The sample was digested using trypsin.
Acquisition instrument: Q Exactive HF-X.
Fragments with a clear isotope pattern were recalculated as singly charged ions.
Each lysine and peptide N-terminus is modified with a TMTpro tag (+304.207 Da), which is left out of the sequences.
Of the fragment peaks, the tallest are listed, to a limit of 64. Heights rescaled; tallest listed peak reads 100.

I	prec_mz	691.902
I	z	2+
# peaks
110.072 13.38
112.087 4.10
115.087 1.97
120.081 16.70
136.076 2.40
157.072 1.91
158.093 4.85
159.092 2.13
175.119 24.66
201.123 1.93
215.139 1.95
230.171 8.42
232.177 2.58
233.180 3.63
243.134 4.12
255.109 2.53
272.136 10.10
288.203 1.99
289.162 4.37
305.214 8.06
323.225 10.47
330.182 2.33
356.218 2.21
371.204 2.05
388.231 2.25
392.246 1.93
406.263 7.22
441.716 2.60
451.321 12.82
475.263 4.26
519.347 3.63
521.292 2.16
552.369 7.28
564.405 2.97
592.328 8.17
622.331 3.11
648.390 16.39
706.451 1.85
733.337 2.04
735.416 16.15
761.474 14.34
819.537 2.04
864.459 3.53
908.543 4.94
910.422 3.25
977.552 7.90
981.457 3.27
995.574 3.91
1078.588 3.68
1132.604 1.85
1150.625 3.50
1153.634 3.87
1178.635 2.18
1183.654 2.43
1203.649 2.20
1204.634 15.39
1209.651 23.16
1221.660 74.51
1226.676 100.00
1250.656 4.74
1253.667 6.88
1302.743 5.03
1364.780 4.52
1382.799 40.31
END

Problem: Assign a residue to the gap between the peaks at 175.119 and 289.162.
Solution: With a residue mass of 114.043, asparagine (N) matches the gap of 114.043.

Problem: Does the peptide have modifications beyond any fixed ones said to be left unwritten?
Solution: The answer is no.

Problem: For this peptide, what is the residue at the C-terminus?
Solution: Arginine [R].

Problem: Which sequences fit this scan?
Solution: TLELFSVNR
Confidence: firm

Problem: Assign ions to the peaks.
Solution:
- R-NH3 immonium, 112.087
- F immonium, 120.081
- y(1)-NH3, 158.093
- y(1), 175.119
- y(2)-NH3, 272.136
- y(2), 289.162
- cleaved tag, 305.214
- internal LEL, 356.218
- y(3)-NH3, 371.204
- y(3), 388.231
- b(1), 406.263
- y(4), 475.263
- b(2), 519.347
- y(5), 622.331
- b(3), 648.390
- y(6), 735.416
- b(4), 761.474
- y(7), 864.459
- b(5), 908.543
- b(6), 995.574
- precursor, 1382.799

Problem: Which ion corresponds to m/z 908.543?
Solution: That's b(5) at m/z 908.543, in other words the first 5 residues (TLELF), charge 1+.